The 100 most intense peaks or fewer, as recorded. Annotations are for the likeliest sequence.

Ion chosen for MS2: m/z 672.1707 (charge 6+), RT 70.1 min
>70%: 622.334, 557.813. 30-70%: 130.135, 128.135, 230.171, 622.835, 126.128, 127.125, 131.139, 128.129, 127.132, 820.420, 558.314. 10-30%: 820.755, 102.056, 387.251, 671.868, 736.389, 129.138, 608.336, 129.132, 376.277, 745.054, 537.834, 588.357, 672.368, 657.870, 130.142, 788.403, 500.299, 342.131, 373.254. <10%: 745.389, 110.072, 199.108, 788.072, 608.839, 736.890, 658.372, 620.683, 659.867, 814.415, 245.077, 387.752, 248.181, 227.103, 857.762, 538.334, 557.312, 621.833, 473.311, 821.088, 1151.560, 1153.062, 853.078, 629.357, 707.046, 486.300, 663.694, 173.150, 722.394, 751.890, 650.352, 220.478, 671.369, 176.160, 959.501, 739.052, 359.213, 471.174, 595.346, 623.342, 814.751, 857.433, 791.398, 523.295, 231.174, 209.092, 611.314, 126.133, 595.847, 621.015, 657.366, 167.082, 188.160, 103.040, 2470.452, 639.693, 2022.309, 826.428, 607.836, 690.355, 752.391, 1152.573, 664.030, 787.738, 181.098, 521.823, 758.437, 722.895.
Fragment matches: 376.277 y1 +K(+229.16); 588.357 y3 +PD; 473.311 y4++ +K(+229.16); 537.834 y5++ +E; 595.346 y6++ +D; 659.867 y7++ +E; 853.078 y15+++; 359.213 b1 +(+229.16)-E; 387.251 b3++ +GK(+229.16); 500.299 b5++ +PE; 557.813 b6++ +D; 622.334 b7++ +E; 736.389 b9++ +VE; 751.890 y9-H3PO4++; 199.108 internal PE-CO; 209.092 internal PE-H2O; 227.103 internal PE; 245.077 internal ED; 342.131 internal PED; 471.174 internal PEDE; 102.056 Imm-E; 230.171 cleaved tag; 126.128 reporter; 126.133 reporter; 127.125 reporter; 127.132 reporter; 128.129 reporter; 128.135 reporter; 129.132 reporter; 129.138 reporter; 130.135 reporter; 130.142 reporter; 131.139 reporter; 231.174 cleaved tag M+1; 387.752 b3++ M+1; 538.334 y5++ M+1; 558.314 b6++ M+1; 595.847 y6++ M+1; 622.835 b7++ M+1; 623.342 b7++ M+2; 736.890 b9++ M+1; 752.391 y9-H3PO4++ M+1
Likeliest peptide: (+229.16)-EGK(+229.16)PEDEVEPEDEEK(+229.16)S(+79.97)DEDEK(+229.16)PDK(+229.16)
Probability: 99%
Mods: a TMT 6/10/11-plex tag on the N-terminus, a TMT 6/10/11-plex tag on K3, a TMT 6/10/11-plex tag on K15, phosphorylation on S16, a TMT 6/10/11-plex tag on K21 and a TMT 6/10/11-plex tag on K24; Elemental formula: C154[13C]20H277N33[15N]5O67P; Theoretical neutral mass: 4026.9697 Da; Precursor mass error: +2.7 ppm; Backbone bonds with an ion: 12 of 23; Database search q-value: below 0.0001; Source protein: Transcription elongation factor A protein-like 3 (Tceal3, Q8R0A5); Protein's organism: Mus musculus; Measured neutral mass: 4026.981 Da; Stretches of unproven order: G2-K3, P4-E5, V8-E9, P10-D17, P22-D23

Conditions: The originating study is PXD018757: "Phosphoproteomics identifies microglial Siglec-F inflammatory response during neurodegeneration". organism=Mus musculus. Sample details: method: TMT labelled, phosphopeptide enrichment, LC-MS/MS. Cleaved with trypsin. Fragmentation by HCD.